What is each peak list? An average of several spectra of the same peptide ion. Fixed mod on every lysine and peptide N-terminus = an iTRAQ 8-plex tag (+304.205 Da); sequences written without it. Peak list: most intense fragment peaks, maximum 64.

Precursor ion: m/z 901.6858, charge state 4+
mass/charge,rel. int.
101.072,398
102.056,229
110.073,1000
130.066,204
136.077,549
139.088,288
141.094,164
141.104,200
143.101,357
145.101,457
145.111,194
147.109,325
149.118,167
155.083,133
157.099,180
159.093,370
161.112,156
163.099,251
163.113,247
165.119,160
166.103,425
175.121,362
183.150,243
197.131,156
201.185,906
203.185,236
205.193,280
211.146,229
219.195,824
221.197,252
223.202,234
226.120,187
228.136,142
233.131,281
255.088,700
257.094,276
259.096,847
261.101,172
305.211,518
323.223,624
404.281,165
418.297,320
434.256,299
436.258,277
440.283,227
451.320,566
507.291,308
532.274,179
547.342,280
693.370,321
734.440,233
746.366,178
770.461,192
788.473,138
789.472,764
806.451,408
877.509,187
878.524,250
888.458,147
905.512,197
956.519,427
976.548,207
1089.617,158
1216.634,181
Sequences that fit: {"MAWLATQENGEQVEHEETPYPLVDDLER": "fairly high, 90%"}
PTMs: only the fixed ones; Molecular formula: C150[13C]7H239N40[15N]O54S; Theoretical neutral mass: 3602.7142 Da; Backbone bonds with an ion: 10 of 27; Protein: tRNA (cytidine/uridine-2'-O-)-methyltransferase TrmJ (trmJ, P0AE01); Location: 158-185; Organism: Escherichia coli; Order not fixed by the main ion series: T6-T18, P19-Y20, P21-L22, V23-D24, D25-E27
Marked peaks: 101.072 = imm Q, 102.056 = imm E, 110.073 = imm H, 136.077 = imm Y, 159.093 = imm W, 175.121 = y1, 305.211 = tag ion, 436.258 = b1, 507.291 = b2, 532.274 = y4, 693.370 = b3, 746.366 = y6, 788.473 = b4-H2O, 806.451 = b4, 877.509 = b5, 956.519 = y8, 1089.617 = b7-NH3, 1216.634 = y10

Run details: Sample origin: Escherichia coli. Fragmentation | HCD.